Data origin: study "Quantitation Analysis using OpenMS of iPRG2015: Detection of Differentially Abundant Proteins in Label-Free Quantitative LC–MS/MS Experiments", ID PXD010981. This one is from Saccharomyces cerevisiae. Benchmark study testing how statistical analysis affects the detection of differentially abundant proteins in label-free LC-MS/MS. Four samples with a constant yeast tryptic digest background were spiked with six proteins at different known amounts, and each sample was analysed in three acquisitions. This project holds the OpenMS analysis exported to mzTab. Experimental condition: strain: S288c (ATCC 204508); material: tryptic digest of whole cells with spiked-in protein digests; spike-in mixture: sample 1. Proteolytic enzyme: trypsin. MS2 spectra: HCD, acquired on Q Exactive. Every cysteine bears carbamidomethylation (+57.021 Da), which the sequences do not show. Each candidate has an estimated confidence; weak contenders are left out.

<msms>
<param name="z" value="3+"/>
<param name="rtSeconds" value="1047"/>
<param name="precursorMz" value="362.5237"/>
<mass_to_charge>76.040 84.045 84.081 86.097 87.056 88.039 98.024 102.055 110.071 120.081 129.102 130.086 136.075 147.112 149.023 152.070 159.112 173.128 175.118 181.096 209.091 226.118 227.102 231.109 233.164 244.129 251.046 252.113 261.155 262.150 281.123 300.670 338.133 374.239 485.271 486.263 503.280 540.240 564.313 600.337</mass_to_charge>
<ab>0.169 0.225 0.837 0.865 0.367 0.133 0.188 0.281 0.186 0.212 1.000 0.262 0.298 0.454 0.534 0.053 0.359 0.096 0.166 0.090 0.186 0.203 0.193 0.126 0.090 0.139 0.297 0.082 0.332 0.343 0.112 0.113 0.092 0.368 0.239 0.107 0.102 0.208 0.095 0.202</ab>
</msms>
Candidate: NNKEPELNK (almost certain)
Chemical formula: C45H76N14O17 | Theoretical neutral mass: 1084.5513 Da | Explained intensity: 57% | Bond coverage: 6 of 8 | From protein: FACT complex subunit SPT16 (SPT16, P32558) | Observed mass: 1084.549 Da
Assigned peaks:
| m/z | ion |
|---|---|
| 147.112 | y1 +K |
| 261.155 | y2 +N |
| 374.239 | y3 +L |
| 503.280 | y4 +E |
| 600.337 | y5 +P |
| 300.670 | y5(2+) |
| 486.263 | y8(2+) +NKE |
| 129.102 | y1-H2O |
| 130.086 | y1-NH3 |
| 244.129 | y2-NH3 |
| 485.271 | y4-H2O |
| 87.056 | a1 |
| 84.045 | E-H2O immonium |
| 84.081 | K-NH3 immonium |
| 86.097 | L/I immonium |
| 102.055 | E immonium |